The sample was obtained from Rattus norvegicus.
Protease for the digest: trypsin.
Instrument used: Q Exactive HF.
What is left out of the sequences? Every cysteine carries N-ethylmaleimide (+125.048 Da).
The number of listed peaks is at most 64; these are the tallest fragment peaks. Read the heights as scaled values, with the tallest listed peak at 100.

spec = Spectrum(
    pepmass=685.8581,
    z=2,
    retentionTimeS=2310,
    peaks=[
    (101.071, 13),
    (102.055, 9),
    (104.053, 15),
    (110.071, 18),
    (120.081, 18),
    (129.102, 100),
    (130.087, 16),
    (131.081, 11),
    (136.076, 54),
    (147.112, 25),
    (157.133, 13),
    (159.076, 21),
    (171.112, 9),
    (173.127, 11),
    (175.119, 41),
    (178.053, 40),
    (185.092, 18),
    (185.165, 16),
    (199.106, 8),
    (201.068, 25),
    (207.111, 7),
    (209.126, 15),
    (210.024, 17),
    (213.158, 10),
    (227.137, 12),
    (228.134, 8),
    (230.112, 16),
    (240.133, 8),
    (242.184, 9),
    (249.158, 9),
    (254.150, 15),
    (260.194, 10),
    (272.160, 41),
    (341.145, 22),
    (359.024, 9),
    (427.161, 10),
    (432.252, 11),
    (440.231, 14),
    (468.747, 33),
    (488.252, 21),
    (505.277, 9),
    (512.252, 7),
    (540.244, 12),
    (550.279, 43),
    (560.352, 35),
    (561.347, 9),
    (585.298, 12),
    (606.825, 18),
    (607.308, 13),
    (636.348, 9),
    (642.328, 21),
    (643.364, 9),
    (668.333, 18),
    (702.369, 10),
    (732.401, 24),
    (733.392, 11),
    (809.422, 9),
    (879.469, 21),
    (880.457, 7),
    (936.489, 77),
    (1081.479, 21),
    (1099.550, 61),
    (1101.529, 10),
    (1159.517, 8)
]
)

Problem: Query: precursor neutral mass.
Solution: (m/z − 1.00728) × 2 = 1369.702 Da.

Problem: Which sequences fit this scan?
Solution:
1. SAIYGFGDKGSLR (99%)

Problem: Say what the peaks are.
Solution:
936.489,y9
1099.550,y10
136.076,Y immonium
550.279,y10++
175.119,y1
272.160,b3
560.352,y5
468.747,y9++
732.401,y7
159.076,b2
879.469,y8
606.825,y11++
120.081,F immonium
254.150,b3-H2O
440.231,y8++
131.081,a2
432.252,y4

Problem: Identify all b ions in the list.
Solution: b2 and b3.

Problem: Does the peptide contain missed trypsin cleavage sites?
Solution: Yes; the enzyme missed 1, after K9.

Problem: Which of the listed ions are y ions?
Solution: y1, y4, y5, y7, y8, y9, y10 and y11.

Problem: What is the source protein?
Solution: Saccharopine dehydrogenase-like oxidoreductase (Sccpdh, Q6AY30), residues 199 to 211.